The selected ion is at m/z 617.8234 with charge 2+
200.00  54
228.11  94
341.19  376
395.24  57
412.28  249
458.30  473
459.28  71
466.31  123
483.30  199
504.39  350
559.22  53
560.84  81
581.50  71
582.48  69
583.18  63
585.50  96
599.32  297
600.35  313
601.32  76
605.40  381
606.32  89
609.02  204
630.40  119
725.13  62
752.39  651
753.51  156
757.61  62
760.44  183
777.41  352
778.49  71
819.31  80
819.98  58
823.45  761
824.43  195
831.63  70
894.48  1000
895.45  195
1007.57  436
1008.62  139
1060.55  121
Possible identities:
  NLLAAFM[+15.9949]PWR, firm
Elemental formula: C58H87N15O13S; Mass error: -0.5 ppm; Share of listed intensity explained: 83%; Bonds covered: 8 of 9; Precursor neutral mass: 1233.632 Da
Peaks accounted for:
200.00  54 <?>
228.11  94 <b2>
341.19  376 <b3>
395.24  57 <b4-17>
412.28  249 <b4>
458.30  473 <y3>
459.28  71 <y3 isotope>
466.31  123 <b5-17>
483.30  199 <b5>
504.39  350 <y8^2>
559.22  53 <?>
560.84  81 <y9^2>
581.50  71 <?>
582.48  69 <?>
583.18  63 <?>
585.50  96 <?>
599.32  297 <?>
600.35  313 <?>
601.32  76 <?>
605.40  381 <y4>
606.32  89 <y4 isotope>
609.02  204 <precursor-18^2>
630.40  119 <b6>
725.13  62 <?>
752.39  651 <y5>
753.51  156 <y5 isotope>
757.61  62 <?>
760.44  183 <b7-17>
777.41  352 <b7>
778.49  71 <b7 isotope>
819.31  80 <?>
819.98  58 <?>
823.45  761 <y6>
824.43  195 <y6 isotope>
831.63  70 <?>
894.48  1000 <y7>
895.45  195 <y7 isotope>
1007.57  436 <y8>
1008.62  139 <y8 isotope>
1060.55  121 <b9>

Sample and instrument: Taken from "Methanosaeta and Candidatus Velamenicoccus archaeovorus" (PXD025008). Experimental condition: run type: fraction series; organism: Methanosaeta and Candidatus Velamenicoccus archaeovorus (enrichment culture); material: cells; medium: methanogenic medium with limonene as carbon source; extract: 10 000 S pellet (10kS cells); fraction: gel slice 01. enzyme=trypsin. Instrument used: LTQ Orbitrap Velos. Fragmentation used: CID. Fragments were measured at unit resolution, so match them within 0.5 m/z.